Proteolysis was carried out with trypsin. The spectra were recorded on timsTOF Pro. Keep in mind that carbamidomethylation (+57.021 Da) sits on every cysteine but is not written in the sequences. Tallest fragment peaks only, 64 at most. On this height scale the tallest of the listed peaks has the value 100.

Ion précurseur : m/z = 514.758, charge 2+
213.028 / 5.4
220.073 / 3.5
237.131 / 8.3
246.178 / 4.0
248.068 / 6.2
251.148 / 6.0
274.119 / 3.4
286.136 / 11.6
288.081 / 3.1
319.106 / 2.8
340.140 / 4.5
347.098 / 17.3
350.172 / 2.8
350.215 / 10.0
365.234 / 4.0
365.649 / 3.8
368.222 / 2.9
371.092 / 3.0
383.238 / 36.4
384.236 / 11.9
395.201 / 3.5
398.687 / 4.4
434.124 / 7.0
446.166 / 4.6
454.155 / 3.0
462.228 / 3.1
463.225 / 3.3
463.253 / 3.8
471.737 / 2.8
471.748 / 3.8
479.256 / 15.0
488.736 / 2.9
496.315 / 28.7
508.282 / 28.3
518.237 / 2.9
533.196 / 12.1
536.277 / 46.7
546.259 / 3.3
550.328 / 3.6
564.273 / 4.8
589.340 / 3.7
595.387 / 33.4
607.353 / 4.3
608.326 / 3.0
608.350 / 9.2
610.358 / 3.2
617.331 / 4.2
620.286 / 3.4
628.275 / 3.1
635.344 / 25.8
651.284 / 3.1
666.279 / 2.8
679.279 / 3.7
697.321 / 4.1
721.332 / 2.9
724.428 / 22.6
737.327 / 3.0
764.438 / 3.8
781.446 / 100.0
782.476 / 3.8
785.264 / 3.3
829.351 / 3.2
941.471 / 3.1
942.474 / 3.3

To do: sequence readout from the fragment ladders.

Charge 2+ and m/z 514.758 put the neutral mass of the precursor at 1027.501 Da.

y series | from C-terminus | start H2O + H+ (19.018):
y2 246.178: +227.160 = perhaps K + V (order unknown)
y3 383.238: +137.060 = H
y4 496.315: +113.077 = L/I
y5 595.387: +99.072 = V
y6 724.428: +129.041 = E
y7 781.446: +57.018 = G
y8 941.471: +160.025 = C(+57.02)
MH+ minus the last y ion: 87.04 = S

From the N-terminus, the b series, with one proton (1.007) as its origin:
b2 248.068: +247.061 = perhaps C(+57.02) + S (order unknown)
b4 434.124: +186.056 = perhaps A + D, or E + G (order unknown)
b5 533.196: +99.072 = V

Partial sequence: SCGEVLH<227.160>. Mass does not tell L from I, so L stands for either.

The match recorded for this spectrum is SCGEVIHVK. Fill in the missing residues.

227.160: VK, 227.163 by calculation
Its calculated mass is 1027.512 Da, and the precursor gives 1027.501.

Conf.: 99%
Assigned peaks: 220.073 a2, 237.131 internal HV, 246.178 y2, 248.068 b2, 251.148 internal IH, 286.136 internal GEV, 347.098 internal CGE, 350.215 internal VIH, 383.238 y3, 434.124 b4, 446.166 internal CGEV, 479.256 internal EVIH, 496.315 y4, 533.196 b5, 595.387 y5, 628.275 b6-H2O, 724.428 y6, 781.446 y7, 941.471 y8, 942.474 y8 isotope